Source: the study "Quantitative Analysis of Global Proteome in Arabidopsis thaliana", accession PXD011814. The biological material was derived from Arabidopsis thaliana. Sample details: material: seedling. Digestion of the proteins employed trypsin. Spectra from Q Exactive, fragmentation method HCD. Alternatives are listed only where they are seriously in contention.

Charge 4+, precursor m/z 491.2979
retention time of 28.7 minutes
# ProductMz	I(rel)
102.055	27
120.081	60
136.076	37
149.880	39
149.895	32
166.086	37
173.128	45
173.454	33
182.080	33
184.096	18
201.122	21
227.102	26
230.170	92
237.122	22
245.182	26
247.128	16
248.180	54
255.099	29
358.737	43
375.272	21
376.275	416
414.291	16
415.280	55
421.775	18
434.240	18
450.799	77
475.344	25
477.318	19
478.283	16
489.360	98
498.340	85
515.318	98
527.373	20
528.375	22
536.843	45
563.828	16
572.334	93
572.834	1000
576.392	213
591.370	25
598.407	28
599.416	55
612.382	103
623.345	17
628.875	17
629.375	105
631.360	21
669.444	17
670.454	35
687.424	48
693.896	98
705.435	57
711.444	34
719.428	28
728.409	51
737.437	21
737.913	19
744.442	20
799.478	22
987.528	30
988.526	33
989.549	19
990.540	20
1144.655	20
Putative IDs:
- (tmt)-K(tmt)ELAEDIESLK(tmt)	99%
Modified residues: a TMT 6/10/11-plex tag on the N-terminus, a TMT 6/10/11-plex tag on K1 and a TMT 6/10/11-plex tag on K11
Elemental formula: C79[13C]12H155N16[15N]3O27
Bonds covered: 9 of 10
Neutral mass: 1961.162 Da
Order not fixed by the main ion series: K1-E2
Matched peaks:
b6++: 572.83
y1+: 376.28
y3+: 576.39
b7++: 629.38
b5++: 515.32
b8++: 693.90
y2+: 489.36
tag ion: 230.17
b4++: 450.80
y4+: 705.44
b3++: 415.28
b9-H2O++: 728.41
y4-H2O+: 687.42
internal-SL-CO: 173.13
b2++: 358.74
E immonium: 102.06
y2++: 245.18
internal-SL: 201.12
b6+: 1144.66
b6-H2O++: 563.83